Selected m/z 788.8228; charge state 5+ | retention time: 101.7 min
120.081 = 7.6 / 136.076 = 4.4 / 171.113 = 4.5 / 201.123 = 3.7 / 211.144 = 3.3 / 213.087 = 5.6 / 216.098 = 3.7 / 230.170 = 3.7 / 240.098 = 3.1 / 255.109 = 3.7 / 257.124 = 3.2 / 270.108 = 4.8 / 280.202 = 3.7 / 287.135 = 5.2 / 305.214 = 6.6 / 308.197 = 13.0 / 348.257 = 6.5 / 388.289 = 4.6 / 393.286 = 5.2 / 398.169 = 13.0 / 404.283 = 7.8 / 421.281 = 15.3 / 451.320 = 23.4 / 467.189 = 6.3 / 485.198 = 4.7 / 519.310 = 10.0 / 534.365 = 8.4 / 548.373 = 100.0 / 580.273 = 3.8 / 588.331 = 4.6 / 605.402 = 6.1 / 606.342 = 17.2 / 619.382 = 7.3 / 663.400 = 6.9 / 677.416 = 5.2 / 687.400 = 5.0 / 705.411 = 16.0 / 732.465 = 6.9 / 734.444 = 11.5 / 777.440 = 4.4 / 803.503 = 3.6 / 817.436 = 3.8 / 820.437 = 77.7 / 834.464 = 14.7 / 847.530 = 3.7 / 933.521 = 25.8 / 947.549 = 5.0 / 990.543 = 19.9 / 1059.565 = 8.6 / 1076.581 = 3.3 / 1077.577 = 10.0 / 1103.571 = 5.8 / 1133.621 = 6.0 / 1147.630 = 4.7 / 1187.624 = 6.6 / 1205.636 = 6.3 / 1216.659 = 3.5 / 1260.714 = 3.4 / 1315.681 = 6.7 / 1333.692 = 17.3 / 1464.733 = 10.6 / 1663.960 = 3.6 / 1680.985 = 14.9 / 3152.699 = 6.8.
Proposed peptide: (+304.21)-VDSVDLGSQQMPDGQSLPTPPIILAELGNDPK(+304.21)
P(correct): 99%
Not ruled out: -
Bonds covered: 21 of 31; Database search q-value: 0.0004; Protein: Beta-Ala-His dipeptidase (Cndp1, Q66HG3); Residues: 67-98; Residues whose order the peaks leave open: P12-T19, P20-I22, A25-E26
Matched peaks: 171.113 is internal LG | 201.123 is internal SL | 211.144 is internal LP | 213.087 is internal PD | 216.098 is internal SQ | 257.124 is internal QQ | 270.108 is internal PDG | 305.214 is cleaved tag | 308.197 is internal PPI | 398.169 is internal PDGQ | 404.283 is b1 | 421.281 is internal PPII | 451.320 is y1 | 485.198 is internal PDGQS | 519.310 is b2 | 534.365 is internal PPIIL | 548.373 is y2 | 588.331 is b3-H2O | 605.402 is internal PPIILA | 606.342 is b3 | 619.382 is internal PTPPII | 663.400 is y3 | 677.416 is a4 | 687.400 is y10 2+ | 705.411 is b4 | 777.440 is y4 | 817.436 is y5-NH3 | 820.437 is b5 | 834.464 is y5 | 933.521 is b6 | 947.549 is y6 | 990.543 is b7 | 1059.565 is b8-H2O | 1077.577 is b8 | 1147.630 is y8 | 1187.624 is b9-H2O | 1205.636 is b9 | 1260.714 is y9 | 1315.681 is b10-H2O | 1333.692 is b10 | 1464.733 is b11 | 1663.960 is y13-NH3 | 1680.985 is y13

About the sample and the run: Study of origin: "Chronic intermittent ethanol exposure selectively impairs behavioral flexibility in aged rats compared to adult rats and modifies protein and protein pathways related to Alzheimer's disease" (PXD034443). The sample was obtained from Rattus norvegicus. Sample details: material: hippocampus; time: aged (70 weeks old at start); tmt mix: ethanol gavage and water gavage rats; fraction: 24. The proteins were cleaved with trypsin. The mass spectrometer was Q Exactive HF.